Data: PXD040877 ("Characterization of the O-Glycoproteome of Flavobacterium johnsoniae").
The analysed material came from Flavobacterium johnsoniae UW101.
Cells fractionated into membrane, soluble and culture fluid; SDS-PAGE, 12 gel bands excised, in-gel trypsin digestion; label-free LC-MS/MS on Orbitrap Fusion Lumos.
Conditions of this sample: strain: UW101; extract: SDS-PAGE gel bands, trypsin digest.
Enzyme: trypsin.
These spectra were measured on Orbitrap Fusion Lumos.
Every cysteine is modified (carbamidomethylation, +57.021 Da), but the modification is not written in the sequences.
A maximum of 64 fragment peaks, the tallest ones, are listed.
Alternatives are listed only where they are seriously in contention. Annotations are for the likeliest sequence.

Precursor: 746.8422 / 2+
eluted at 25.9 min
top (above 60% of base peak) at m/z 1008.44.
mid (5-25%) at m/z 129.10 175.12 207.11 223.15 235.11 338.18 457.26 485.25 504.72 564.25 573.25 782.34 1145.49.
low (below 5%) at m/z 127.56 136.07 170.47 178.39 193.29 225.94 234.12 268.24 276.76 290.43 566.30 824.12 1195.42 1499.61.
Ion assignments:
* 136.07 = imm(Y)
* 175.12 = y1
* 207.11 = a2
* 235.11 = b2
* 338.18 = y2
* 457.26 = a4
* 485.25 = b4
* 504.72 = y8++
* 564.25 = y9-H2O++
* 573.25 = y9++
* 782.34 = y6
* 1008.44 = y8
* 1145.49 = y9
Sequence: SFIHPENNSEYR
Confidence: 99%
Share of listed intensity explained: 79%
Backbone bonds with an ion: 6 of 11
Species: Flavobacterium johnsoniae
Neutral mass: 1491.670 Da
Order not fixed by the main ion series: S1-F2, P5-E6, N7-E10